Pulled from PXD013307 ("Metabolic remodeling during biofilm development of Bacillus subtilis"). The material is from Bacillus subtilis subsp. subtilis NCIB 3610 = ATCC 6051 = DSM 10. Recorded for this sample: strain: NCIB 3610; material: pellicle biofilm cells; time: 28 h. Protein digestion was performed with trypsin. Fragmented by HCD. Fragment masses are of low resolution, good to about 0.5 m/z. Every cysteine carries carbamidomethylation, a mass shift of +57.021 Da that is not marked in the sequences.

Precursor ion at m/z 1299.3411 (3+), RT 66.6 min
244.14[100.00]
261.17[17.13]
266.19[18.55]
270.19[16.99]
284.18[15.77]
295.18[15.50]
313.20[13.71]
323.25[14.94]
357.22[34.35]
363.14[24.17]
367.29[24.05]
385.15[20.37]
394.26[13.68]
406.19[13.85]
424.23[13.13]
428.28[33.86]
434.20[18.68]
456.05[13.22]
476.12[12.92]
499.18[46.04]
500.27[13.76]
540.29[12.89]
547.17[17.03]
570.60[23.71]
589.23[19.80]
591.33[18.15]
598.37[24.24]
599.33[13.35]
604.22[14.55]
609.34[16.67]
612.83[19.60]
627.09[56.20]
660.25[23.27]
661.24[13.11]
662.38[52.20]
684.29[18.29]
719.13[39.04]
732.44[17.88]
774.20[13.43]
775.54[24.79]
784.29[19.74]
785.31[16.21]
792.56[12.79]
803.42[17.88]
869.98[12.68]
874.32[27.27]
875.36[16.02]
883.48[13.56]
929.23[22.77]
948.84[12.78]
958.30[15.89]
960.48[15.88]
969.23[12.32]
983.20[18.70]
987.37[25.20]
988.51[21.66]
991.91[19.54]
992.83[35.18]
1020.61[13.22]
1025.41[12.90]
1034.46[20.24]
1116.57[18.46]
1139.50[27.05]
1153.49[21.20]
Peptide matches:
* GIVWCASHNNLALLM[+15.9949]SQAGPSVTIEPVSYWVAALPK: near certain, 99%
Modifications: oxidation on M15
Chemical formula: C177H275N45O50S2
Monoisotopic mass: 3894.9801 Da
Matched intensity: 44%
Bonds covered: 16 of 35
Protein match: Zinc chaperone YciC (yciC, P94400)
Position in protein: 291-326
Stretches of unproven order: G1-V3, W4-N9, M15-Q17, P20-V27, S28-W30, P35-K36
Peak assignments: 244.14 is y2, 627.09 is b11²⁺, 662.38 is b12²⁺, 499.18 is y5, 719.13 is b13²⁺, 992.83 is y19²⁺, 357.22 is y3, 428.28 is y4, 1139.50 is b10, 775.54 is b14²⁺, 598.37 is y6, 929.23 is y17²⁺, 1034.46 is y9, 991.91 is b18²⁺, 1116.57 is y10-NH3, 270.19 is b3, 500.27 is y5 M+1, 1020.61 is b19²⁺, 1025.41 is b9